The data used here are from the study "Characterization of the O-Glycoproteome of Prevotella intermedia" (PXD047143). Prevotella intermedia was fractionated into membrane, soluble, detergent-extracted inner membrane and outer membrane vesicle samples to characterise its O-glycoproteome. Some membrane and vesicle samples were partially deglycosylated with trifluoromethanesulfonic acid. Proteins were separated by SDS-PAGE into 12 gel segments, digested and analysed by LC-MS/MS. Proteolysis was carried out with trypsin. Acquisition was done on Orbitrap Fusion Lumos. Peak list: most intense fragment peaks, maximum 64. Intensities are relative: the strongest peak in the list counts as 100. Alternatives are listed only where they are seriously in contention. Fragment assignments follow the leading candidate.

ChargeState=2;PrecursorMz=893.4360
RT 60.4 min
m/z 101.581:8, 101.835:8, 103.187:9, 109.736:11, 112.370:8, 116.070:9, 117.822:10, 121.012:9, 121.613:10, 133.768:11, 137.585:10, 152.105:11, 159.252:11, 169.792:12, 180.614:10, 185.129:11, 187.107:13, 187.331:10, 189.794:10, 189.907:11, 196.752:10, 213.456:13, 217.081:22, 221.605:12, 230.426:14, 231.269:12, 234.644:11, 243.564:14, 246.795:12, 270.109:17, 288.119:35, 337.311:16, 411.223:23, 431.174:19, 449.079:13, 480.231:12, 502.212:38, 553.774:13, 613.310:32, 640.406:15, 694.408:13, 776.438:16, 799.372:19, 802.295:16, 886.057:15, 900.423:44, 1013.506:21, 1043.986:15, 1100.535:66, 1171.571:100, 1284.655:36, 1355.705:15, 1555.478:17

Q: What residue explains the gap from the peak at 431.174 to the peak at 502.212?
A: The step is 71.038; alanine (A) has residue mass 71.037 and matches it.

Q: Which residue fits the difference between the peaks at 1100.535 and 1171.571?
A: Observed 71.036, residue mass 71.037, matched to alanine (A).

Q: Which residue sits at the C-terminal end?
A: R (arginine).

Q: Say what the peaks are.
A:
y4 613.31
y6 +AD 799.37
y7 +T 900.42
y8 +I 1013.51
y9 +S 1100.54
y10 +A 1171.57
y11 +I 1284.66
y12 +A 1355.71
b4 431.17
b5 +A 502.21
a2 187.11
int. AI 185.13
int. SE 217.08
int. SEA-H2O 270.11
int. SEA 288.12

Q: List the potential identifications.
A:
1. DVSEAIASITADFYQR 99%

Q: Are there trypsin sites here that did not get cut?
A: No.

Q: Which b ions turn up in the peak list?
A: b4 and b5.

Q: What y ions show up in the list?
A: y4, y6, y7, y8, y9, y10, y11 and y12.

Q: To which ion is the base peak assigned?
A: m/z 1171.571 is identified as y10, representing the last 10 residues (ASITADFYQR), charge 1+.